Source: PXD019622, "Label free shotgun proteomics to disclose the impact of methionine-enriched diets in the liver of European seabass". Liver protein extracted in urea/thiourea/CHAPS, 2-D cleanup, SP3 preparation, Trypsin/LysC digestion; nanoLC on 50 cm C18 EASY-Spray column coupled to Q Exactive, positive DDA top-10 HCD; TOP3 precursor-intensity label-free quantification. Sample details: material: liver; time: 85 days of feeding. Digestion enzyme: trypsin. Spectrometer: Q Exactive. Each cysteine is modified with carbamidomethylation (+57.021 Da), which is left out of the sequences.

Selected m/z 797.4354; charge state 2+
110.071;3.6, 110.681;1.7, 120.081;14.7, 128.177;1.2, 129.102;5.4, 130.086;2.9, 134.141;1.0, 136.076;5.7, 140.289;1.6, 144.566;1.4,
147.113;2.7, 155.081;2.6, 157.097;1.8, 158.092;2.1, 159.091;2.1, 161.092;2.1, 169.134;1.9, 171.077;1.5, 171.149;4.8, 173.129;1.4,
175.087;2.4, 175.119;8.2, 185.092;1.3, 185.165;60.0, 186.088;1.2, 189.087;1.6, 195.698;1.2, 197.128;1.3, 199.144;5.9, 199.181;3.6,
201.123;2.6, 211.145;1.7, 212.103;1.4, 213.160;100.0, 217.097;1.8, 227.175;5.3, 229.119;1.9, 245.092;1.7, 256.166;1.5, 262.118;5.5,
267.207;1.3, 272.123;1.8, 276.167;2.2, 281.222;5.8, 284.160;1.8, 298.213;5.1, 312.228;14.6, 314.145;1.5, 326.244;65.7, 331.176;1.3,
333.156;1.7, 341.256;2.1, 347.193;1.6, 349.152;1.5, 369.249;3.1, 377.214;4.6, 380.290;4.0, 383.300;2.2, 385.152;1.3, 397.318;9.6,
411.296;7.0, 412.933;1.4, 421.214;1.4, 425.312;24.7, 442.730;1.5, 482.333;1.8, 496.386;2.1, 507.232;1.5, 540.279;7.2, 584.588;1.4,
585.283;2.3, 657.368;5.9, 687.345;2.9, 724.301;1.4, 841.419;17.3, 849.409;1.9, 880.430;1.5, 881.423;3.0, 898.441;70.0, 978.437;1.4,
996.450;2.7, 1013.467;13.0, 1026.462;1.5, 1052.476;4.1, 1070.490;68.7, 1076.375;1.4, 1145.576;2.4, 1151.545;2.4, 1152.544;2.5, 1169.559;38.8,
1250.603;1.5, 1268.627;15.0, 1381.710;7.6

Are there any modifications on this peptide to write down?
No, there is none to report.

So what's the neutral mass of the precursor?
1592.856 Da, i.e. (m/z − 1.00728) × 2.

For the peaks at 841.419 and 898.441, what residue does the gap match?
Observed difference: 57.022. Matching residue: glycine (G). Residue mass: 57.021.

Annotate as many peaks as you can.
{"imm(F)": 120.081, "internal VG-CO": 129.102, "imm(Y)": 136.076, "internal GP": 155.081, "internal VG": 157.097, "y1-NH3": 158.092, "internal VV-CO": 171.149, "y1": 175.119, "a2": 185.165, "internal VV": 199.144, "internal II-CO": 199.181, "internal GPG": 212.103, "b2": 213.160, "internal II": 227.175, "internal VVG": 256.166, "internal VGD": 272.123, "y2": 276.167, "internal IVV": 312.228, "b3": 326.244, "internal IVVG": 369.249, "y3": 377.214, "a4": 397.318, "y7++": 421.214, "b4": 425.312, "y4": 540.279, "y11++": 585.283, "y5": 687.345, "y7": 841.419, "y8-H2O": 880.430, "y8-NH3": 881.423, "y8": 898.441, "y9-NH3": 996.450, "y9": 1013.467, "y10-H2O": 1052.476, "y10": 1070.490, "y11-H2O": 1151.545, "y11-H2O iso1": 1152.544, "y11": 1169.559, "y12": 1268.627, "y13": 1381.710}

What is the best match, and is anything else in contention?
1. VIIVVGDGPGFYTTR	0.99

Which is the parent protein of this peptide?
Trifunctional enzyme subunit alpha, mitochondrial (A0A8C4HAQ1), residues 529 to 543; the same sequence is also encoded elsewhere (other genes: 7).

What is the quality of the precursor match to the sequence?
The calculated m/z equals 797.4354; accordingly, the error equals 0.0 ppm.

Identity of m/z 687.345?
What appears at m/z 687.345 is y5, namely the last 5 residues (FYTTR), charge 1+.

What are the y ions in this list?
y1, y2, y3, y4, y5, y7, y8, y9, y10, y11, y12 and y13.